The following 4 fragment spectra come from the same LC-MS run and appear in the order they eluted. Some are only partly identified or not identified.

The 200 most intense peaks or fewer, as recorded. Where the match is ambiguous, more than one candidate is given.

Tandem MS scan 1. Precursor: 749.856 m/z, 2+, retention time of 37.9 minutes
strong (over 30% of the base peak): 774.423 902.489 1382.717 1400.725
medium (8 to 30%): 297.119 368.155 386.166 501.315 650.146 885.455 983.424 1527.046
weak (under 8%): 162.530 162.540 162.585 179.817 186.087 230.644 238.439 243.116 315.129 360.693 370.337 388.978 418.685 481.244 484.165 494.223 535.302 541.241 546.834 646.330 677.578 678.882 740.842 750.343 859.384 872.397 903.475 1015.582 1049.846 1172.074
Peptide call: EGQAIQGFS(ph)PTRK (confidence 0.90)
Share of listed intensity explained: 36%; Cleavages seen: 4 of 12
Peak assignments:
ion	m/z
b3-H2O	297.119
b3	315.129
b4-H2O	368.155
b4	386.166
b5-H2O	481.244
y4	501.315
precursor-H2O^2	740.842
y7-H3PO4	774.423
y7	872.397
y8-H3PO4	902.489
y8-NH3	983.424
y9-H3PO4	1015.582

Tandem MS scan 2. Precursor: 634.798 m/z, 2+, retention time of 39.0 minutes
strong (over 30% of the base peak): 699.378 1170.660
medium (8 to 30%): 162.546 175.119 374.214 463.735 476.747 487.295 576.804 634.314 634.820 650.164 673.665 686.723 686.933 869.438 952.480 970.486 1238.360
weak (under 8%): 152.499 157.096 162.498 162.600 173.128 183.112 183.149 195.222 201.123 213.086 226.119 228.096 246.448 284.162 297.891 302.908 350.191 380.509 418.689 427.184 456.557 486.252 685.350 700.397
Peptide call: VTTST(ph)PDIAQR (confidence 0.60); alternatively VTTS(ph)TPDIAQR (confidence 0.35)
Localization is not certain.
Peak assignments for the first candidate:
ion	m/z
a2	173.128
y1	175.119
b2-H2O	183.112
b2	201.123
internal PD	213.086
b3-H2O	284.162
y6^2	350.191
y3	374.214
y4	487.295
y6	699.378
y8-H3PO4	869.438
y9-H3PO4	970.486

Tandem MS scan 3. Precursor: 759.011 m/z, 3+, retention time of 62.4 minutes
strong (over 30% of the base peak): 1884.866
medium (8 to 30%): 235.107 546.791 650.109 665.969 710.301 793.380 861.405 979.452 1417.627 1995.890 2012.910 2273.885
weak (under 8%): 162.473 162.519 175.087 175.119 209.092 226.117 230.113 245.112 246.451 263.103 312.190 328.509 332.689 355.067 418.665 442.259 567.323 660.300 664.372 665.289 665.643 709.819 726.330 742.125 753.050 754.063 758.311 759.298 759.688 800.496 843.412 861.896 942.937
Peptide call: DFQYNEEELKADKEEMTR (confidence 0.90)
Share of listed intensity explained: 58%; Cleavages seen: 7 of 17
Peak assignments:
ion	m/z
y1	175.119
a2	235.107
b2	263.103
y5	665.289
y6	793.380
y14^2	861.405
y15^2	942.937
y8	979.452
y15	1884.866
y16-NH3	1995.890
y16	2012.910

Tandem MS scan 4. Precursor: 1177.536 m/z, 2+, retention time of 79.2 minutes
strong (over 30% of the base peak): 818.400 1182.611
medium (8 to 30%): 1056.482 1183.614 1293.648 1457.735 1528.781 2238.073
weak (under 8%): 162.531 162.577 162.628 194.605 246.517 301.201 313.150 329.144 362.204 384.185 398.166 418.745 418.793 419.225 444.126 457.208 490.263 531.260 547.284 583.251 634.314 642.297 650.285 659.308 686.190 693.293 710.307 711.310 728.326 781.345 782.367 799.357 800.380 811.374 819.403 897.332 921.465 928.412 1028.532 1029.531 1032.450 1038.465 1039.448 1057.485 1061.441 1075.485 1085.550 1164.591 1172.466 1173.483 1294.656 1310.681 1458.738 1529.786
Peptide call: SASTS(ph)PSQAFQPGPIPSSGAGSQK (confidence 0.60); alternatively SAST(ph)SPSQAFQPGPIPSSGAGSQK (confidence 0.10); alternatively SAS(ph)TSPSQAFQPGPIPSSGAGSQK (confidence 0.10); alternatively S(ph)ASTSPSQAFQPGPIPSSGAGSQK (confidence 0.05)
Localization is not certain.
Peak assignments for the first candidate:
ion	m/z
internal PSQ	313.150
b4-H2O	329.144
y3	362.204
internal PSQA	384.185
y4	419.225
internal PSSGAG	457.208
y5	490.263
y6	547.284
y7	634.314
b8-H3PO4	728.326
b9-H3PO4	799.357
y9-H2O	800.380
y9	818.400
y9 isotope	819.403
b9	897.332
y11	1028.532
y11 isotope	1029.531
y12	1085.550
y13-H2O	1164.591
b11	1172.466
y13	1182.611
y13 isotope	1183.614
y14-NH3	1293.648
y14-NH3 isotope	1294.656
y14	1310.681
y15	1457.735
y15 isotope	1458.738
y16	1528.781
y16 isotope	1529.786

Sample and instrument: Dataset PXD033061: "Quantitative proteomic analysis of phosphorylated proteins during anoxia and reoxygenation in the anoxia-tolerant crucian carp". Derived from Carassius carassius. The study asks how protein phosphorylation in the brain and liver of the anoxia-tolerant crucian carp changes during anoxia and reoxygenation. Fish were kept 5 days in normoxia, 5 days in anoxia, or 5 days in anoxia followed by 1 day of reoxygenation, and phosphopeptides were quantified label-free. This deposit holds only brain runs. Experimental condition: material: brain; extract: phosphopeptides (TiO2 enrichment). Enzymatic digestion was performed using trypsin. Mass spectrometer: Q Exactive.